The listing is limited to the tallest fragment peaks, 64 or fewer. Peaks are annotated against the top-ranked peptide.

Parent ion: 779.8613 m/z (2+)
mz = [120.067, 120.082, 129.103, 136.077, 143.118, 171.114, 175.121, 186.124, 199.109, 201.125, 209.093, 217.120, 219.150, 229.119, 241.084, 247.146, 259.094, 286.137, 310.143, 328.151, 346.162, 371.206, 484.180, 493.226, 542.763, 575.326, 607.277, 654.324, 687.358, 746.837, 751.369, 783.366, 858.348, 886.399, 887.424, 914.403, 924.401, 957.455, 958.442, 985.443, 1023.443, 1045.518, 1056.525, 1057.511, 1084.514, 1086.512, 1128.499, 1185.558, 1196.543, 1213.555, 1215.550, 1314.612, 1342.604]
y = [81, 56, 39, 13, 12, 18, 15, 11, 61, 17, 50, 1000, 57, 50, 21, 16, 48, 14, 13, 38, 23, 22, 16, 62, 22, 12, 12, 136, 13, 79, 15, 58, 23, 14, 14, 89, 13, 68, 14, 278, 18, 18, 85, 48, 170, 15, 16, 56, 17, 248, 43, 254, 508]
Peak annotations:
- 120.067: y1
- 143.118: AV-CO internal
- 171.114: AV internal
- 199.109: y2-H2O
- 201.125: VE-CO internal
- 217.120: y2
- 229.119: VE internal
- 241.084: EE-H2O internal
- 259.094: EE internal
- 328.151: y3-H2O
- 346.162: y3
- 371.206: b3
- 493.226: b9²⁺
- 542.763: b10²⁺
- 607.277: b11²⁺
- 654.324: b6
- 783.366: b7
- 914.403: b8
- 957.455: a9
- 985.443: b9
- 1056.525: a10
- 1084.514: b10
- 1185.558: a11
- 1196.543: b11-NH3
- 1213.555: b11
- 1314.612: a12
- 1342.604: b12
Possible identities: {"VDRPADEMAVEEPT": "99%"}
Formula: C64H103N17O26S
Precursor mass error: +6.4 ppm
Explained intensity: 84%
Observed mass: 1557.708 Da
Residues the ladder does not order: V1-R3, P4-D6

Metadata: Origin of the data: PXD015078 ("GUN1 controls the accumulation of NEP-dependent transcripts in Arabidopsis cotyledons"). Derived from Arabidopsis thaliana. Soluble protein extracts from 6-day-old seedlings grown on plates with or without the plastid translation inhibitor lincomycin were analysed by DDA proteomics to find chloroplast transit peptide fragments. Wild type and gun1 mutants were compared; the runs here are wild type (Col-0) only. Soluble proteins from ground 6 DAS seedlings in HEPES buffer, short SDS-PAGE, in-gel trypsin digestion; nanoLC on a 40 cm C18 column, 60 min gradient, Q Exactive HF DDA (top 30). Experimental condition: strain: Col-0; genotype: wild type; material: seedlings (cotyledons); treatment: lincomycin; time: 6 days after sowing; extract: soluble protein fraction. The protein sample was treated with trypsin for digestion.